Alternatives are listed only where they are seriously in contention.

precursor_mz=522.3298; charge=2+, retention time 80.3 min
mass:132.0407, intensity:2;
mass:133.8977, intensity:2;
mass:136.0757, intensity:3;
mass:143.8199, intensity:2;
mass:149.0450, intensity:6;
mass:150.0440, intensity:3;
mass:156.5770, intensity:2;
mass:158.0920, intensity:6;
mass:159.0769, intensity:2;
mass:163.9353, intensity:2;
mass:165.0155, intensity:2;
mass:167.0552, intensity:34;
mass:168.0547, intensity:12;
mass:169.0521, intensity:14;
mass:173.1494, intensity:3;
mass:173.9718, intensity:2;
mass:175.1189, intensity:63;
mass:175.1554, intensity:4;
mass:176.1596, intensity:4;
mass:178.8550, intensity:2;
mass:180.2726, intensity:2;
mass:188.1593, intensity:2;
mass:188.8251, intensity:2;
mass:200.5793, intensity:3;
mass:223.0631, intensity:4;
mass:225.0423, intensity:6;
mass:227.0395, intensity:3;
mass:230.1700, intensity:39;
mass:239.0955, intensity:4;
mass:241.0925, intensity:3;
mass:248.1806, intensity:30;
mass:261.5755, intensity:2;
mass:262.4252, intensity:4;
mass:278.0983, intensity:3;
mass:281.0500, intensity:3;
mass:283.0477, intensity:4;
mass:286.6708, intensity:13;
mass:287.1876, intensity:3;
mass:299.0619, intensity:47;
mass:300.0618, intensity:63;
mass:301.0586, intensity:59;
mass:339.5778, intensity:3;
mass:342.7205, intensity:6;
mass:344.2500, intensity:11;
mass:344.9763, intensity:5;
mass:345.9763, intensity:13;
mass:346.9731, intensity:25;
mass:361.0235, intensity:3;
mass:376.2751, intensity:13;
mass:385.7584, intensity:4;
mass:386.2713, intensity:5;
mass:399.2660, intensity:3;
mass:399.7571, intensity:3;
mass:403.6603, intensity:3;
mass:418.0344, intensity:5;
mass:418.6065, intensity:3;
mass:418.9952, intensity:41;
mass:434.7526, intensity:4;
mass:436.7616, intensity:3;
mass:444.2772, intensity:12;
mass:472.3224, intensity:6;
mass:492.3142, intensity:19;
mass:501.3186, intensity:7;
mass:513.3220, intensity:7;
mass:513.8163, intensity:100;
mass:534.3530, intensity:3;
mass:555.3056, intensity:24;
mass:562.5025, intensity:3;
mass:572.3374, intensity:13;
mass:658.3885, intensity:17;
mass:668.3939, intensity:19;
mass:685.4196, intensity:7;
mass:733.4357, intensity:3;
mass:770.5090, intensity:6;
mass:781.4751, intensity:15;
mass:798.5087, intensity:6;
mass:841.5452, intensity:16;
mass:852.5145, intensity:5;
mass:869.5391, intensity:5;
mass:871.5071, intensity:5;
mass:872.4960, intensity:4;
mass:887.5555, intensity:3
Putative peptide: [TMT6plex]-RGEILAR
ID confidence: more likely than not
Runners-up: none
Precursor neutral mass: 1042.645 Da
Explained peaks: 513.82: p-NH3++ | 175.12: y(1) | 230.17: whole tag | 555.31: b(3)-NH3 | 668.39: b(4)-NH3 | 658.39: y(6) | 841.55: a(6) | 781.48: b(5)-NH3 | 572.34: b(3) | 513.32: p-H2O++ | 685.42: b(4) | 770.51: a(5) | 472.32: y(4) | 798.51: b(5) | 158.09: y(1)-NH3 | 386.27: b(1) | 869.54: b(6) | 852.51: b(6)-NH3 | 399.76: b(5)++

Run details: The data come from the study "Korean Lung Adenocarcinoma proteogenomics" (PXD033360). Sample: Homo sapiens. The sample: material: lung tissue; clinical group: never-smoker lung adenocarcinoma without EGFR or ALK alteration; extract: tryptic peptides, high-pH reversed-phase fraction, global proteome; fraction: 10. Cleaved with trypsin. Instrument: Q Exactive (fragmentation by HCD).